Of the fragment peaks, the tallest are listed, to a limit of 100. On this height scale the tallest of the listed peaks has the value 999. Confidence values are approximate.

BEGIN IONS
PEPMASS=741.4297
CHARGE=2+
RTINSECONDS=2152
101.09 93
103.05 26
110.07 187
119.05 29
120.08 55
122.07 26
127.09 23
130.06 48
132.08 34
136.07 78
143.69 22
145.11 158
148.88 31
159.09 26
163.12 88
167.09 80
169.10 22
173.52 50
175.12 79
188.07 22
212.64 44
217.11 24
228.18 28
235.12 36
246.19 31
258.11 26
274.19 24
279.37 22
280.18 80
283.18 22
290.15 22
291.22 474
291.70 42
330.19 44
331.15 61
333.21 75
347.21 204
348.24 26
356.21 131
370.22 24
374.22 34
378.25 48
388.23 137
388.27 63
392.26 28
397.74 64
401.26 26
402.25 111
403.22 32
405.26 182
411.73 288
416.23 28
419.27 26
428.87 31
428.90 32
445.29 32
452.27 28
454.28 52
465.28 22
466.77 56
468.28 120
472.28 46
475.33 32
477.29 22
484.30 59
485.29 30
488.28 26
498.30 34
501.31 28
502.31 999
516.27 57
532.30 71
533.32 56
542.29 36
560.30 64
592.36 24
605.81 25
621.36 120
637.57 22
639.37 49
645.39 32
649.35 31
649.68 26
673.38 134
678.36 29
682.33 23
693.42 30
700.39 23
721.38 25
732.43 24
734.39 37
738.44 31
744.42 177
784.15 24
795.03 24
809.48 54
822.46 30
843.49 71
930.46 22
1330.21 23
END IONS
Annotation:
110.07  imm(H)
145.11  intact tag
159.09  imm(W)
235.12  int(HP)
274.19  y1-NH3+
291.22  y1+
356.21  b3-H2O+
374.22  b3+
388.23  y2-NH3+
405.26  y2+
484.30  y3-H2O+
485.29  y3-NH3+
502.31  y3+
532.30  a4+
542.29  b4-H2O+
560.30  b4+
621.36  y4-H2O+
639.37  y4+
645.39  a5+
673.38  b5+
732.43  prec-H2O++
738.44  y5+
744.42  b6+
809.48  y6+
843.49  b7+
First choice: (+144.10)-AGTWLAVHPNK(+144.10) - secure, 99%
PTMs: an iTRAQ 4-plex tag on the N-terminus and an iTRAQ 4-plex tag on K11 | Chemical formula: C63[13C]6H108N18[15N]2O16 | Precursor error: +3.7 ppm | Intensity explained: 50% | Backbone bonds with an ion: 8 of 10 | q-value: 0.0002 | From protein: Sushi domain-containing protein 2 (SUSD2, Q9UGT4) | Position in protein: 141-151 | Taxon: Homo sapiens | Order not shown by the fragments: A1-T3

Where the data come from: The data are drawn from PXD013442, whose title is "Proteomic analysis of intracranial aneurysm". Biological source: Homo sapiens. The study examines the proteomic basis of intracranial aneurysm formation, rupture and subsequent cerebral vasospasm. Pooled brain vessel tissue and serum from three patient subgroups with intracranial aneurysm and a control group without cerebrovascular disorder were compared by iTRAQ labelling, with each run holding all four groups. Recorded for this sample: material: brain vessel tissue; groups in itraq mix: control and three intracranial aneurysm subgroups (pooled). The sample was digested using trypsin. Mass spectrometer: LTQ Orbitrap. Fragmentation method: HCD.